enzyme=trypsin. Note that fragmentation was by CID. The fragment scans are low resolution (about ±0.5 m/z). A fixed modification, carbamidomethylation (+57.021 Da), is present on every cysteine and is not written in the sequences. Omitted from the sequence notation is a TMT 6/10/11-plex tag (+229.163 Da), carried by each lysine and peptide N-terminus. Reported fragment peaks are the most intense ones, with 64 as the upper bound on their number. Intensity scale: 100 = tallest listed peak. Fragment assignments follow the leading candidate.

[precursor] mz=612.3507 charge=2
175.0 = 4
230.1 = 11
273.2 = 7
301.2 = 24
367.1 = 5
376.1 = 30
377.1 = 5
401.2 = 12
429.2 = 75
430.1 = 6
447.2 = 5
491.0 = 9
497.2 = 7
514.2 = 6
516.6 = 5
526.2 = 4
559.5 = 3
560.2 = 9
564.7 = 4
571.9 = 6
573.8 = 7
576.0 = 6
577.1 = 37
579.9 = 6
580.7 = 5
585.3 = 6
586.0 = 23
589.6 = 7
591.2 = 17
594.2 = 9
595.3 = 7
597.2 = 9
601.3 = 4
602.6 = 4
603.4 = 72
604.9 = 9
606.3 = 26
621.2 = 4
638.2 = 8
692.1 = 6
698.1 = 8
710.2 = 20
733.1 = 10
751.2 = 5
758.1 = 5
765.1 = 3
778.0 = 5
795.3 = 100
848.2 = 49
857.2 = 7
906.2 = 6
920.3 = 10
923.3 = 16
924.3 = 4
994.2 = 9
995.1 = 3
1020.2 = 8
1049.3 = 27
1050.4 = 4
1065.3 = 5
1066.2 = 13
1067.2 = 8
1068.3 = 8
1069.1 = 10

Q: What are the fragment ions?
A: 175.0 is y1; 514.2 is y4; 795.3 is y7; 923.3 is y8; 429.2 is b2; 526.2 is b3; 710.2 is b5; 920.3 is b7; 1049.3 is b8; 497.2 is y4-NH3; 906.2 is y8-NH3; 692.1 is b5-H2O; 401.2 is a2; 301.2 is y5(2+) or b1; 603.4 is prec-H2O(2+); 430.1 is b2 13C; 924.3 is y8 13C; 1050.4 is b8 13C

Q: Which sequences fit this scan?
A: AQPPSPLER
Estimated probability: 99%